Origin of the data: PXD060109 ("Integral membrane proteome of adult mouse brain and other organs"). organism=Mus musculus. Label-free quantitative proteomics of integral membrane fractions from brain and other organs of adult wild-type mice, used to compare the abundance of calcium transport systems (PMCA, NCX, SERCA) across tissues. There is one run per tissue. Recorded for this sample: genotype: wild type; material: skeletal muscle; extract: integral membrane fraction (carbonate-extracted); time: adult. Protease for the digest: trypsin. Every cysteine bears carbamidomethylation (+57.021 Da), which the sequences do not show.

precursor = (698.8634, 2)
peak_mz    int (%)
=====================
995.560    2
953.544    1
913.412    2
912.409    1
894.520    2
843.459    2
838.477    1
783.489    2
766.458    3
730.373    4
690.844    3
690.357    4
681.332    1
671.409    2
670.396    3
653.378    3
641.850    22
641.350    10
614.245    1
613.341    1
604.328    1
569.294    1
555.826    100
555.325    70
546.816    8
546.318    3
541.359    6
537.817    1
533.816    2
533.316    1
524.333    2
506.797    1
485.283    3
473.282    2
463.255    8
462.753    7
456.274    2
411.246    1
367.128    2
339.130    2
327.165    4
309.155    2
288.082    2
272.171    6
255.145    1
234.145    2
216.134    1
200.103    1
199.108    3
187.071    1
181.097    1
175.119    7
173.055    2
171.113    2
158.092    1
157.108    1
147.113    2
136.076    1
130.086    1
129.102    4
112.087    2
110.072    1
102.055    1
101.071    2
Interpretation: DGDPTQIELRPR
Chance of being right: 0.99
Chemical formula: C58H97N19O21
Monoisotopic mass: 1395.7106 Da
Precursor error: +1.1 ppm
Intensity explained: 47%
Bonds covered: 10 of 11
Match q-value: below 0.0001
Source protein: Voltage-dependent L-type calcium channel subunit alpha-1S (Cacna1s, Q02789)
Stretches of unproven order: L9-R10
Labelled peaks: 101.071 -> imm(Q) | 102.055 -> imm(E) | 112.087 -> imm(R-NH3) | 157.108 -> y1-H2O | 158.092 -> y1-NH3 | 171.113 -> int. PT-CO | 173.055 -> b2 | 175.119 -> y1 | 181.097 -> int. PT-H2O | 199.108 -> int. PT | 255.145 -> y2-NH3 | 272.171 -> y2 | 288.082 -> b3 | 309.155 -> int. PTQ-H2O | 327.165 -> int. PTQ | 367.128 -> b4-H2O | 411.246 -> y3-NH3 | 456.274 -> y7^2 | 506.797 -> y8^2 | 524.333 -> y4-NH3 | 541.359 -> y4 | 546.318 -> y9-H2O^2 | 546.816 -> y9-NH3^2 | 555.325 -> y9^2 | 569.294 -> int. PTQIE | 604.328 -> y10-NH3^2 | 614.245 -> b6 | 641.350 -> y11^2 | 653.378 -> y5-NH3 | 670.396 -> y5 | 690.357 -> prec-NH3^2 | 766.458 -> y6-NH3 | 783.489 -> y6 | 894.520 -> y7-NH3 | 995.560 -> y8-NH3